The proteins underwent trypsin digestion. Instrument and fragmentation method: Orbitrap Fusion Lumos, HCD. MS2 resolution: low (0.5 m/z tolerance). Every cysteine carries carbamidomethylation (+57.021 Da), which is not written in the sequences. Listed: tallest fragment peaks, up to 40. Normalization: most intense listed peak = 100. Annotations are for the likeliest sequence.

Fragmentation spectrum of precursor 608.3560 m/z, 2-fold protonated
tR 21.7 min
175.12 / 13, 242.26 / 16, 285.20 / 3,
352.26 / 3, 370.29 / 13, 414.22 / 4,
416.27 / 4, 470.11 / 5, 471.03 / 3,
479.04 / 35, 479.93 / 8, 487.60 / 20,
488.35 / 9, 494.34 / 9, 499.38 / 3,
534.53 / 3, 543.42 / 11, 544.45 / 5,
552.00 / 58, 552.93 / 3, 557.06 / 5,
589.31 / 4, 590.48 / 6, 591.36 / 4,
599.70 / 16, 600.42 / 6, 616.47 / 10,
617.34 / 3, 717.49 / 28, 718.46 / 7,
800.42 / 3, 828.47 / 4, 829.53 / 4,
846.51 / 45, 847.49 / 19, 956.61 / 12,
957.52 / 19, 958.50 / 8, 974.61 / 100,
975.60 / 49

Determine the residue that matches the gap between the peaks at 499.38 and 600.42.
They sit 101.04 apart, and that matches threonine (T) (residue mass 101.05).

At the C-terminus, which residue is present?
Residue: arginine (R).

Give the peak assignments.
- y1 +R, 175.12
- y3 +LK, 416.27
- y5 +EA, 616.47
- y6 +T, 717.49
- y7 +E, 846.51
- y8 +Q, 974.61
- y9^2+ +K, 552.00
- b2 +LK, 242.26
- b3 +Q, 370.29
- b4 +E, 499.38
- b5 +T, 600.42
- b7 +EA, 800.42
- y2-H2O, 285.20
- y7-H2O, 828.47
- y8-H2O, 956.61
- y8-NH3, 957.52
- y8-H2O^2+, 479.04
- b3-H2O, 352.26
- y4 or y8^2+, 487.60
- prec-H2O^2+, 599.70
- y5 isotope, 617.34
- y6 isotope, 718.46
- y7 isotope, 847.49
- y8-NH3 isotope, 958.50
- y8 isotope, 975.60

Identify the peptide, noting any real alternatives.
LKQETEALKR
Confidence: 99%